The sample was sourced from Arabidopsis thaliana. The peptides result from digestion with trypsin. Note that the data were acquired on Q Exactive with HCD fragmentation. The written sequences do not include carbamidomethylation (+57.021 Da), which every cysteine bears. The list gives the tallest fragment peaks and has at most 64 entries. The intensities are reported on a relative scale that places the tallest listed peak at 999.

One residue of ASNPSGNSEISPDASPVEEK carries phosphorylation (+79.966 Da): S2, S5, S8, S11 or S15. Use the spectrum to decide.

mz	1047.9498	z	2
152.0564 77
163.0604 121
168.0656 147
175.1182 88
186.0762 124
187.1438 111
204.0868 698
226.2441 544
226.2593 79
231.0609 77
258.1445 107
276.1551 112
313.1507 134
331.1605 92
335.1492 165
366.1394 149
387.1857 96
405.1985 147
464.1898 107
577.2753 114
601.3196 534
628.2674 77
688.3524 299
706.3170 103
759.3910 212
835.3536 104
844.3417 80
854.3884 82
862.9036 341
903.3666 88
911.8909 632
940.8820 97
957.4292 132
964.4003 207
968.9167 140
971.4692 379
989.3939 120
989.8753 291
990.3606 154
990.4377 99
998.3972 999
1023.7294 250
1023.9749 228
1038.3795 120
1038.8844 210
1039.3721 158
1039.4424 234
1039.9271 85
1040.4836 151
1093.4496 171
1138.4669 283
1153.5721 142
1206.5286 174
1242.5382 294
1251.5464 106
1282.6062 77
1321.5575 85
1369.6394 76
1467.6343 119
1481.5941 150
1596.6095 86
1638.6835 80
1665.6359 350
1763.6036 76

S11 is the modified position, so the peptide reads ASNPSGNSEIS(+79.97)PDASPVEEK. The ion evidence from b10 at 957.4292, y10 at 1138.4669 and y11 at 1251.5464 matches a modified S11 and not a modification on S8. The ion evidence from y6 at 688.3524, y7 at 759.3910 and y9 at 971.4692 matches a modified S11 and not a modification on S15. The modification must be on S11, not on S5, to fit b10 at 957.4292, y10 at 1138.4669 and y13 at 1467.6343.

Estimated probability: 0.99
Peak annotations: 258.1445 -> y2-H2O; 276.1551 -> y2; 387.1857 -> y3-H2O; 405.1985 -> y3; 601.3196 -> y5; 628.2674 -> b7; 688.3524 -> y6; 759.3910 -> y7; 844.3417 -> b9; 862.9036 -> y17-H3PO4 2+; 903.3666 -> y17-NH3 2+; 911.8909 -> y17 2+; 957.4292 -> b10; 968.9167 -> y18 2+; 971.4692 -> y9; 1039.4424 -> precursor-NH3 2+; 1040.4836 -> y10-H3PO4; 1138.4669 -> y10; 1153.5721 -> y11-H3PO4; 1251.5464 -> y11; 1282.6062 -> y12-H3PO4; 1369.6394 -> y13-H3PO4; 1467.6343 -> y13; 1638.6835 -> y15